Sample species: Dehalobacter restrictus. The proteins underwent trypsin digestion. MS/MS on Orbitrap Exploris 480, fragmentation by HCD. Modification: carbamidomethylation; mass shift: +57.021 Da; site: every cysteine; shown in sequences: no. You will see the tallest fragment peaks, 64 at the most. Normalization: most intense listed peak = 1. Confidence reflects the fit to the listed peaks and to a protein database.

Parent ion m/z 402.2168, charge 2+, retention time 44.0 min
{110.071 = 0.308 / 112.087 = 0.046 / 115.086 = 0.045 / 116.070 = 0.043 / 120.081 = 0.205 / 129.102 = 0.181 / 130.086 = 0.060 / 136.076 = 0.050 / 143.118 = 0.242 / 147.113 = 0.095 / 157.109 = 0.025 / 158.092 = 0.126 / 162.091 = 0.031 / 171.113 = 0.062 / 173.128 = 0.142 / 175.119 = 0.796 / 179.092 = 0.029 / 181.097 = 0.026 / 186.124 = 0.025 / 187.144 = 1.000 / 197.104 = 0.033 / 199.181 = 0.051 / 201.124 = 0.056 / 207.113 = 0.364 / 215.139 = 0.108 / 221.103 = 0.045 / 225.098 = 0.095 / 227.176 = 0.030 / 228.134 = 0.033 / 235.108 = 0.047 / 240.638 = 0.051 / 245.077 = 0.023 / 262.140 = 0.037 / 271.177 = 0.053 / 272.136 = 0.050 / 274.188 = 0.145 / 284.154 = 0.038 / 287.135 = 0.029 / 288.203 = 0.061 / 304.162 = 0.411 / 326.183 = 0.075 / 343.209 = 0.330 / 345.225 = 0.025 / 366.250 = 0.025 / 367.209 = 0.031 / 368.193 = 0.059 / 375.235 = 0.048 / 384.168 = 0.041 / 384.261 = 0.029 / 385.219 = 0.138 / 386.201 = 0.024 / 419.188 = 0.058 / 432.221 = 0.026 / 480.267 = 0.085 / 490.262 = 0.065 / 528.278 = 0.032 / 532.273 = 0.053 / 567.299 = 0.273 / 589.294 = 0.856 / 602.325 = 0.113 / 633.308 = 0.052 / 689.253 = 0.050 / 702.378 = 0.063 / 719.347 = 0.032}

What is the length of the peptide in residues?
A total of 7 residues.

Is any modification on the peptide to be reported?
Negative.

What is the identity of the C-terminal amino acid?
R = arginine.

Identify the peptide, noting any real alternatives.
TLGIDER
Assignment confidence: 0.99

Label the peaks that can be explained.
a2 187.144
y5 589.294
y1 175.119
y2 304.162
int. LG-CO 143.118
y1-NH3 158.092
b2 215.139
y6 702.378
int. LG 171.113
y3 419.188
y4 532.273
immonium R-NH3 112.087
y2-NH3 287.135
y1-H2O 157.109
int. DE 245.077

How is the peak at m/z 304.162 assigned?
That's y2 at m/z 304.162, in other words the last 2 residues (ER), charge 1+.

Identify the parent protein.
AbrB/MazE/SpoVT family DNA-binding domain-containing protein (GQ588_00875, A0A857DGF9), residues 25 to 31.